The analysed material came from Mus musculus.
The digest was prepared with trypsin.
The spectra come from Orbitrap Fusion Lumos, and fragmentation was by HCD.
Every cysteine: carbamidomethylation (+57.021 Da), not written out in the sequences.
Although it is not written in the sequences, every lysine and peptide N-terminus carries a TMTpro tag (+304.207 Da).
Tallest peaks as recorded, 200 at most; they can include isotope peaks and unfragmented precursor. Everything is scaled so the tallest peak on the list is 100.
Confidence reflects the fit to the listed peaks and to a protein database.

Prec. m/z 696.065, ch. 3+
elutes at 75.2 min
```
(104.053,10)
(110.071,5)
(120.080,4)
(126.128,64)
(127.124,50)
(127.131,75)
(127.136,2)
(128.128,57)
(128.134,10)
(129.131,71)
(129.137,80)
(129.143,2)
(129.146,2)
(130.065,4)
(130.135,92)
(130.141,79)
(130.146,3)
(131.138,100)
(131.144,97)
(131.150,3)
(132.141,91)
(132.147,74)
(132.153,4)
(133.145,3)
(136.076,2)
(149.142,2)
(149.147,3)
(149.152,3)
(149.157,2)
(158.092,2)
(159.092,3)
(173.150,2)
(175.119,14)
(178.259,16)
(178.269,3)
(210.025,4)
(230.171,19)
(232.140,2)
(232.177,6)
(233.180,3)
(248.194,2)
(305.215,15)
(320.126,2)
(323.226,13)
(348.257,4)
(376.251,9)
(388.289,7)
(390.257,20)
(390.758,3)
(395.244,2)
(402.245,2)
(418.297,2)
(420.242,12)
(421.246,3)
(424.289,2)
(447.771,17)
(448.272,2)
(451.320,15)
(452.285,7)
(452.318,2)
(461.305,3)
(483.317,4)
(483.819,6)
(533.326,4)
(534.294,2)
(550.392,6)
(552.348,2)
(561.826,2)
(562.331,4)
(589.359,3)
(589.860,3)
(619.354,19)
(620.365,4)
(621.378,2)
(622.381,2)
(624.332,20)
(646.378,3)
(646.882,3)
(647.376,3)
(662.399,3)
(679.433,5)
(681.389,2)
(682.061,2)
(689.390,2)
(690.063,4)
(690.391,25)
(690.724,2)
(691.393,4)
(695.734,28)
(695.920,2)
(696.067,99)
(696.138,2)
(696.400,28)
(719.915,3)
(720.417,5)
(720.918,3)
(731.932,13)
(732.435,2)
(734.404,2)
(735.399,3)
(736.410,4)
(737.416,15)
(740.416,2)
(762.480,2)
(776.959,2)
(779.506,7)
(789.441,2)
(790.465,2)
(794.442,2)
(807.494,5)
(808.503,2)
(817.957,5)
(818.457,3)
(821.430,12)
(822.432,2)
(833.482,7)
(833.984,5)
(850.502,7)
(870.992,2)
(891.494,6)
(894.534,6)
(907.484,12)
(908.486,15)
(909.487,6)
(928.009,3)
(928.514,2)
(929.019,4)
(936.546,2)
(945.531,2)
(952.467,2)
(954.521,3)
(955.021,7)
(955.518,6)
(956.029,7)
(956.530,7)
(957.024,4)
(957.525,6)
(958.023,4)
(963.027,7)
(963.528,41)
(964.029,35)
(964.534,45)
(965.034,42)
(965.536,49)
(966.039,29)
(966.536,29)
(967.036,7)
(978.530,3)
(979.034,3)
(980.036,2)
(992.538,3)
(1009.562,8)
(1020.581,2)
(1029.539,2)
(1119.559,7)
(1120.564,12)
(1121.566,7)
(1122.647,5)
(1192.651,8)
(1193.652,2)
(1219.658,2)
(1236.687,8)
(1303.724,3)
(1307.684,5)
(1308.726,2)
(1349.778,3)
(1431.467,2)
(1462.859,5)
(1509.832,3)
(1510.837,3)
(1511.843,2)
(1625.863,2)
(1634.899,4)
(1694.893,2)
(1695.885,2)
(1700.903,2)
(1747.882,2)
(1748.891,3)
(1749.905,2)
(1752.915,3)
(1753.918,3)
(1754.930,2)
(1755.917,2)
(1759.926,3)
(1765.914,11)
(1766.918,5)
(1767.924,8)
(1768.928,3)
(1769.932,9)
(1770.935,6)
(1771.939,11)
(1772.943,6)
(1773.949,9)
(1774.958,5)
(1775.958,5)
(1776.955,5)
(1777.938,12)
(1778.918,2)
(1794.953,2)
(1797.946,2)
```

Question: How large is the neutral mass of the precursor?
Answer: From (m/z − 1.00728) × 3 we get 2085.173 Da.

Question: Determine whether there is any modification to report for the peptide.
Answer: No reportable modification.

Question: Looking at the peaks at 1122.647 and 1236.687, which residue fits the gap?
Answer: A difference of 114.040 is observed; it matches asparagine (N), residue mass 114.043.

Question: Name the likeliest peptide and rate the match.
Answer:
1. FGDLLNIDDTAKR (confidence 0.99)

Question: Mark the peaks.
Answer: {"175.119": "y(1)", "779.506": "y(4)", "390.257": "y(4) 2+", "894.534": "y(5)", "447.771": "y(5) 2+", "1009.562": "y(6)", "1122.647": "y(7)", "561.826": "y(7) 2+", "1236.687": "y(8)", "1349.778": "y(9)", "1462.859": "y(10)", "731.932": "y(10) 2+", "789.441": "y(11) 2+", "1634.899": "y(12)", "817.957": "y(12) 2+", "452.285": "b(1)", "624.332": "b(3)", "737.416": "b(4)", "850.502": "b(5)", "1192.651": "b(8)", "1307.684": "b(9)", "158.092": "y(1)-NH3", "762.480": "y(4)-NH3", "992.538": "y(6)-NH3", "1219.658": "y(8)-NH3", "424.289": "a(1)", "690.063": "parent-H2O 3+", "690.391": "parent-NH3 3+", "696.067": "parent 3+", "720.417": "internal-DTAK", "120.080": "imm F", "305.215": "tag ion", "126.128": "tag reporter", "127.124": "tag reporter", "127.131": "tag reporter", "127.136": "tag reporter", "128.128": "tag reporter", "128.134": "tag reporter", "129.131": "tag reporter", "129.137": "tag reporter", "129.143": "tag reporter", "129.146": "tag reporter", "130.135": "tag reporter", "130.141": "tag reporter", "130.146": "tag reporter", "131.138": "tag reporter", "131.144": "tag reporter", "131.150": "tag reporter", "132.141": "tag reporter", "132.147": "tag reporter", "132.153": "tag reporter", "133.145": "tag reporter", "390.758": "y(4) 2+ isotope", "448.272": "y(5) 2+ isotope", "690.724": "parent-NH3 3+ isotope", "696.400": "parent 3+ isotope", "732.435": "y(10) 2+ isotope", "818.457": "y(12) 2+ isotope", "1193.652": "b(8) isotope"}

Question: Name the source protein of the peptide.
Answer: Sorbin and SH3 domain-containing protein 1 (Sorbs1, Q62417), residues 1033 to 1045.